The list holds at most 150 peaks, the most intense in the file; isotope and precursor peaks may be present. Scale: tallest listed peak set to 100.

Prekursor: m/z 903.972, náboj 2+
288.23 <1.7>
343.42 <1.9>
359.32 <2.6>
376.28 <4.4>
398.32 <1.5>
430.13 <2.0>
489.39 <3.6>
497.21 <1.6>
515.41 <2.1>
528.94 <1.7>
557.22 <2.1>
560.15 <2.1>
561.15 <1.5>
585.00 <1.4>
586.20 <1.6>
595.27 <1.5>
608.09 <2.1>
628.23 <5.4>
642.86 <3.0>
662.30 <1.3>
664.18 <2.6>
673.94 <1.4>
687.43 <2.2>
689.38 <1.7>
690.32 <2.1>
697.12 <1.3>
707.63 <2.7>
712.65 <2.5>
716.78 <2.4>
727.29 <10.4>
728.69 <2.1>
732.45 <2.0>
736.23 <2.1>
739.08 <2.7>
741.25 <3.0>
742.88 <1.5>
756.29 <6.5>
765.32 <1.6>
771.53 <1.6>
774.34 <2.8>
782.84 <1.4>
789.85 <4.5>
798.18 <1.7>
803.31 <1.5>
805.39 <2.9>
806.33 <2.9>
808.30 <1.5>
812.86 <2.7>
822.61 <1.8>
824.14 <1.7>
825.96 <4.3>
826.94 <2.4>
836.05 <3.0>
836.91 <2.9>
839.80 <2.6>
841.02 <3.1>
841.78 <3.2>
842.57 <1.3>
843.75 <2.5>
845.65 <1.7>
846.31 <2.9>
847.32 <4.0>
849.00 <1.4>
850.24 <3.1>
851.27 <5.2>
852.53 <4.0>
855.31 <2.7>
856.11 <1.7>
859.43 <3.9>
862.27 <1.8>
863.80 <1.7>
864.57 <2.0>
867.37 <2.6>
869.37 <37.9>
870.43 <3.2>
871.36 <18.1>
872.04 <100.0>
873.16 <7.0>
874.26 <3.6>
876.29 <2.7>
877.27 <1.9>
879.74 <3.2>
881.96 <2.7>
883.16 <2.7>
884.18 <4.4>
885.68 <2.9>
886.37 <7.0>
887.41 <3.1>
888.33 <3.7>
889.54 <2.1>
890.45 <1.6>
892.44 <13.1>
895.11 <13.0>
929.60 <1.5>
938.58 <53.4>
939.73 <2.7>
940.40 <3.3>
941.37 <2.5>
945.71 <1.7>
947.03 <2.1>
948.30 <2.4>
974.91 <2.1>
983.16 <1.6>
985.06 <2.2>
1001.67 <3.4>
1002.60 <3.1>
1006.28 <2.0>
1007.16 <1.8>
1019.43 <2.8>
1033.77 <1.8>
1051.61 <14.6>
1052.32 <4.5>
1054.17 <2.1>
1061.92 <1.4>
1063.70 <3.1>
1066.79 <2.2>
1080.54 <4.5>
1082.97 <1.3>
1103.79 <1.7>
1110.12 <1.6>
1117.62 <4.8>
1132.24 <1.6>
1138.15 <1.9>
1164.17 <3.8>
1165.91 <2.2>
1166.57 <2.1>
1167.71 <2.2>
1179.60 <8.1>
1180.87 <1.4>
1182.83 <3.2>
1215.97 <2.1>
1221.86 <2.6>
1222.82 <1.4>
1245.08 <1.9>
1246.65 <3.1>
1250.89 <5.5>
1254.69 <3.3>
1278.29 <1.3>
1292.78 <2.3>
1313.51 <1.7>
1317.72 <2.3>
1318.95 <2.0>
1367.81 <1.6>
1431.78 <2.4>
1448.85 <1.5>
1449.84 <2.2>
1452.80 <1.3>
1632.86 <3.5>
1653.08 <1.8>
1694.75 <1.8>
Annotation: 515.41 -> y4+; 727.29 -> y6+; 938.58 -> y8+; 1051.61 -> y9+; 1179.60 -> y10+; 1449.84 -> y13+; 557.22 -> b5+; 628.23 -> b6+; 756.29 -> b7+; 869.37 -> b8+; 1080.54 -> b10+; 1632.86 -> b15+; 1431.78 -> y13-H2O+; 895.11 -> parent-H2O++; 870.43 -> b8+ M+1; 939.73 -> y8+ M+1
First choice: DLEQAAQLPNPDNIIR
Probability: 99%
Mods: none; Chemical formula: C77H127N23O27; Matched intensity: 27%; Measured neutral mass: 1805.929 Da

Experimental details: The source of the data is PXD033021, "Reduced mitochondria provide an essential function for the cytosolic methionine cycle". Species of origin: Paratrimastix pyriformis. Conditions of this sample: material: cells; tmt channels: differential centrifugation subcellular fractions (LOPIT). Proteins were cut into peptides with trypsin. The measurements used Orbitrap Fusion as the mass spectrometer and CID for fragmentation. MS2 resolution: low (0.5 m/z tolerance).